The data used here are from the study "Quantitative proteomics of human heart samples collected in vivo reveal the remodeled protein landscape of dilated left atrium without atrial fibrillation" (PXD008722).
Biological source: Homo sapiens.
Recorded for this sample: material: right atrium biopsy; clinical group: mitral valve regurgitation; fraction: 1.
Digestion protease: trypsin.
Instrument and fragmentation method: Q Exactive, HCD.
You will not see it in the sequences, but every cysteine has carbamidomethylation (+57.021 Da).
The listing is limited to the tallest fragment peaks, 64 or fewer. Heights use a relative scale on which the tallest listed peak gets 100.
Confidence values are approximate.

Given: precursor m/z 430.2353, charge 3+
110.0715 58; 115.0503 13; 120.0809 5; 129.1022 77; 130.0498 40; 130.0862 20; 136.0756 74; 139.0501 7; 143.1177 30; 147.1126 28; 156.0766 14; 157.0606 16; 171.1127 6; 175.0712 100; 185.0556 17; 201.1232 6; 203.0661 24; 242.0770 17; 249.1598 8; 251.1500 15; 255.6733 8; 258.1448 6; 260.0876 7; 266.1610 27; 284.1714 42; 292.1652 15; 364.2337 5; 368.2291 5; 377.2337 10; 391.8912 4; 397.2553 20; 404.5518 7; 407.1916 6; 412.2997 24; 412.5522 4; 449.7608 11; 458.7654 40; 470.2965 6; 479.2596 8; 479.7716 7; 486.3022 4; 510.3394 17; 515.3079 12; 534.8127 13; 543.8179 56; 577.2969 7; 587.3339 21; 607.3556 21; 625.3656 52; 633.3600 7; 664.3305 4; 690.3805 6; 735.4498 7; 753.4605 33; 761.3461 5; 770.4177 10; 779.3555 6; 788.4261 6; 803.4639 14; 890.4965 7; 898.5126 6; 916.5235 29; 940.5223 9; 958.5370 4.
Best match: DSGLYKDLLHK
How sure: 0.99
Modified residues: none | Monoisotopic mass: 1287.6823 Da | Precursor mass error: +1.4 ppm | Share of listed intensity explained: 81% | Cleavages seen: 10 of 10 | Species: Homo sapiens | Precursor neutral mass: 1287.684 Da | Order taken from the database: none
Matched peaks: 110.07 imm(H) | 129.10 y1-H2O | 130.09 y1-NH3 | 136.08 imm(Y) | 143.12 int. GL-CO | 147.11 y1 | 171.11 int. GL | 175.07 a2 | 185.06 b2-H2O | 203.07 b2 | 242.08 b3-H2O | 251.15 int. LH | 255.67 y4²⁺ | 258.14 int. SGL | 260.09 b3 | 266.16 y2-H2O | 284.17 y2 | 292.17 int. YK | 364.23 int. LLH | 368.23 y6-H2O²⁺ | 377.23 y6²⁺ | 391.89 y10³⁺ | 397.26 y3 | 407.19 int. YKD | 449.76 y7-H2O²⁺ | 458.77 y7²⁺ | 470.30 int. KDLL | 479.26 int. DLLH | 510.34 y4 | 515.31 y8²⁺ | 534.81 y9-H2O²⁺ | 543.82 y9²⁺ | 587.33 y10²⁺ | 607.36 y5-H2O | 625.37 y5 | 664.33 b6 | 735.45 y6-H2O | 753.46 y6 | 761.35 b7-H2O | 779.36 b7 | 898.51 y7-H2O | 916.52 y7